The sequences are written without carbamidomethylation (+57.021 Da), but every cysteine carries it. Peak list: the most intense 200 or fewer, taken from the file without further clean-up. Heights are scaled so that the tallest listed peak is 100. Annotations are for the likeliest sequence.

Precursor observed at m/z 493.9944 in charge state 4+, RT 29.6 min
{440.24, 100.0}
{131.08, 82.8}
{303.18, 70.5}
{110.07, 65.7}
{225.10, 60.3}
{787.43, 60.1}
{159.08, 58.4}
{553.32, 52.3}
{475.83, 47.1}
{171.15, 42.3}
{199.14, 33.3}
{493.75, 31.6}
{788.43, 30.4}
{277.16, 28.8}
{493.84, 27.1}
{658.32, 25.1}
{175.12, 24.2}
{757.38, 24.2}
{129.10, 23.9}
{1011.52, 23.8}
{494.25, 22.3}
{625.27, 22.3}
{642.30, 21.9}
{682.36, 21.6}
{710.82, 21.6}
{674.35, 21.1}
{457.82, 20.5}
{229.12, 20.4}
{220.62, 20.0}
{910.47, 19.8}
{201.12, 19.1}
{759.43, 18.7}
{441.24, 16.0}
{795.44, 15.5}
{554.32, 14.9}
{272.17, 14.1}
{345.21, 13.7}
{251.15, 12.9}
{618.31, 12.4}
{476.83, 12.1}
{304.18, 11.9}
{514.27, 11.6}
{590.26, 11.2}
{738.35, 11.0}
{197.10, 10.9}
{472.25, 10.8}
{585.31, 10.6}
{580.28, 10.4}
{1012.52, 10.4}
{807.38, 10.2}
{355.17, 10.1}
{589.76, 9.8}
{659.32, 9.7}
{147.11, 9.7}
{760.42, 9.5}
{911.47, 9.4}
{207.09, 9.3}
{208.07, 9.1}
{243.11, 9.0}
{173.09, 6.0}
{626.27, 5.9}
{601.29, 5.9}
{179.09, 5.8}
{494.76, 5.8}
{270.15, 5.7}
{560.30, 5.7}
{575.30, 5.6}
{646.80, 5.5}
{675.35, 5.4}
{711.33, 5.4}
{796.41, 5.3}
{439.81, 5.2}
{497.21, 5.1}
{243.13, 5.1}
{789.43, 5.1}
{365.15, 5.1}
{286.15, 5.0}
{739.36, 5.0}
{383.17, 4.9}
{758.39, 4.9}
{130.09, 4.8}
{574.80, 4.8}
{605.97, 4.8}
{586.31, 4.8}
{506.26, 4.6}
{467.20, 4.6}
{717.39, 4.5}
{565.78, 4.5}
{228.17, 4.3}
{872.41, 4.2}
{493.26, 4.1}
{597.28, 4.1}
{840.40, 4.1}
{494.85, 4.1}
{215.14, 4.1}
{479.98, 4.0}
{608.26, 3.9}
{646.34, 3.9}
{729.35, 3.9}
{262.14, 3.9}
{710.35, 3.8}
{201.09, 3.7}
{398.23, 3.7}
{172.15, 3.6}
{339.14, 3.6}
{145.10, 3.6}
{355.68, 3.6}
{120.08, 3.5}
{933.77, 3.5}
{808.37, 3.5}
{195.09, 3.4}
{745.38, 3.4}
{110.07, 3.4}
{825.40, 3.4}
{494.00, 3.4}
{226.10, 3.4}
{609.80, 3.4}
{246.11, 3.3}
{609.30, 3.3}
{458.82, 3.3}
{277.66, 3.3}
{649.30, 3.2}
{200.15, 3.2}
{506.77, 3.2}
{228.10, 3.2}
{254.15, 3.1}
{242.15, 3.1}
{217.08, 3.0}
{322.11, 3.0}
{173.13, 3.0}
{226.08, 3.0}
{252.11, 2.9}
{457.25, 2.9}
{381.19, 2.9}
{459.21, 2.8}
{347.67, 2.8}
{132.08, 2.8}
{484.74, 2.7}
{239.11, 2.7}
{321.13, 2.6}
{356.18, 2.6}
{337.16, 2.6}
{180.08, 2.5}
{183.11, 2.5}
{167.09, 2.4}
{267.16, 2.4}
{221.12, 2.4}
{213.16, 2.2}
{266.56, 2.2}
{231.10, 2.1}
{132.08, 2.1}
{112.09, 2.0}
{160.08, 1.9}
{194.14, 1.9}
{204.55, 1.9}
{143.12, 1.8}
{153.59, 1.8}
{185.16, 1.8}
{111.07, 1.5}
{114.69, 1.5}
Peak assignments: y1 +R at 175.12, y2 +Q at 303.18, y3 +H at 440.24, y3 2+ at 220.62, y4 +L at 553.32, y4 2+ at 277.16, y5 +E at 682.36, y6 +L at 795.44, y6 2+ at 398.23, y7 +D at 910.47, y8 +T at 1011.52, y8 2+ at 506.26, y9 2+ +H at 574.80, y10 2+ +S at 618.31, b2 +SA at 159.08, b3 +S at 246.11, b4 +H at 383.17, b5 +N at 497.21, b6 +Q at 625.27, b7 +L at 738.35, b10 3+ +SHT at 355.17, b11 2+ +D at 589.76, b13 2+ +LE at 710.82, y2-NH3 at 286.15, y9-H2O 2+ at 565.78, y10-H2O 2+ at 609.30, b3-H2O at 228.10, b4-H2O at 365.15, b8-H2O at 807.38, a2 at 131.08, a6 at 597.28, a7 at 710.35, precursor 4+ at 494.00, LS-CO internal at 173.13, LS-H2O internal at 183.11, SH-CO internal at 197.10, LS internal at 201.12, SH-H2O internal at 207.09, LE-CO internal at 215.14, TD internal at 217.08, SH internal at 225.10, DL internal at 229.12, HT internal at 239.11, QL internal at 242.15, NQ internal at 243.11, LE internal at 243.13, LH internal at 251.15, HN internal at 252.11, SHN-H2O internal at 321.13, SHN internal at 339.14, TDLE internal at 459.21, H immonium at 110.07, R-NH3 immonium at 112.09, H immonium isotope at 111.07, a2 isotope at 132.08, b2 isotope at 160.08, y3 2+ isotope at 221.12, SH internal isotope at 226.10, y4 2+ isotope at 277.66, y2 isotope at 304.18, y3 isotope at 441.24, y8 2+ isotope at 506.77, y4 isotope at 554.32, y9 2+ isotope at 575.30, b11 2+ isotope at 590.26, y10-H2O 2+ isotope at 609.80, b6 isotope at 626.27, b13 2+ isotope at 711.33, b7 isotope at 739.36, y7 isotope at 911.47, y8 isotope at 1012.52
Proposed sequence: SASHNQLSHTDLELHQR
Confidence: very strong, 99%
Close rivals: -
Modifications: none; Molecular formula: C81H129N29O29; Monoisotopic mass: 1971.9511 Da; From protein: DISP complex protein LRCH3 (LRCH3, Q96II8); Location: 455-471; Order not fixed by the main ion series: S1-A2

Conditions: Derived from Homo sapiens. The method of fragmentation was HCD.